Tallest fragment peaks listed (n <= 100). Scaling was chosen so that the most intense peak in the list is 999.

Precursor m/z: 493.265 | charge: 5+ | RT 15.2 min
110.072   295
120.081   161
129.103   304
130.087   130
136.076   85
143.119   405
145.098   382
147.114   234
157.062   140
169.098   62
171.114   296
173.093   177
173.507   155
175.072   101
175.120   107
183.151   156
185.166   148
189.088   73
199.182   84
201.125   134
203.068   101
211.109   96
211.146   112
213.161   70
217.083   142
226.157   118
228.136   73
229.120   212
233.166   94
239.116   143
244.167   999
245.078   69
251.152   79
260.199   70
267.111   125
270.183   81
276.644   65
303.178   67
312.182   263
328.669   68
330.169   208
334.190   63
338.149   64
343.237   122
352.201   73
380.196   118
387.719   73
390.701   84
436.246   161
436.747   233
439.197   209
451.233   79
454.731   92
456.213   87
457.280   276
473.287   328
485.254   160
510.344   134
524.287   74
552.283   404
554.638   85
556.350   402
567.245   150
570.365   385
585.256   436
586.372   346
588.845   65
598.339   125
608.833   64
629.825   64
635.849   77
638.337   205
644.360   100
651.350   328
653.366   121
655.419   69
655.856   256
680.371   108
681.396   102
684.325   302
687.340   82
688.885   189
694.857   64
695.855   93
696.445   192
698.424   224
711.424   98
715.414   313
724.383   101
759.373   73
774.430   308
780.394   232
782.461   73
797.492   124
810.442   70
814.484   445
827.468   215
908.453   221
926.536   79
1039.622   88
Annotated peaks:
| m/z | ion |
|---|---|
| 147.114 | y1 |
| 260.199 | y2 |
| 510.344 | y4 |
| 696.445 | y6 |
| 797.492 | y7 |
| 655.856 | y12++ |
| 724.383 | y13++ |
| 554.638 | y15+++ |
| 129.103 | y1-H2O |
| 130.087 | y1-NH3 |
| 456.213 | b4-H2O |
| 585.256 | b5-H2O |
| 684.325 | b6-H2O |
| 110.072 | immonium H |
Plausible peptides:
1) ETDKEVVLTHPADETTSVHILK	highly likely
Mods: none
Molecular formula: C107H176N28O38
Theoretical neutral mass: 2461.2700 Da
Matched intensity: 16%
Bond coverage: 8 of 21
Protein match: Glucose-6-phosphate 1-epimerase (YMR099C, Q03161)
Protein positions: 5-26
Organism: Saccharomyces cerevisiae
Neutral mass: 2461.289 Da
Order not fixed by the main ion series: E1-V7, L8-T9, P11-T15, S17-V18, H19-I20

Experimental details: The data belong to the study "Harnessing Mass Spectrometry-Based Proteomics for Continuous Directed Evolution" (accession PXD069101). Species of origin: Saccharomyces cerevisiae. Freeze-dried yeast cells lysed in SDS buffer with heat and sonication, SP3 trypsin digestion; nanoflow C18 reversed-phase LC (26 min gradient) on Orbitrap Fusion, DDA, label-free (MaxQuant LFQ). The sample: method: nano C18 LC, Orbitrap Fusion DDA, label-free. enzyme=trypsin. Method used for fragmentation: HCD.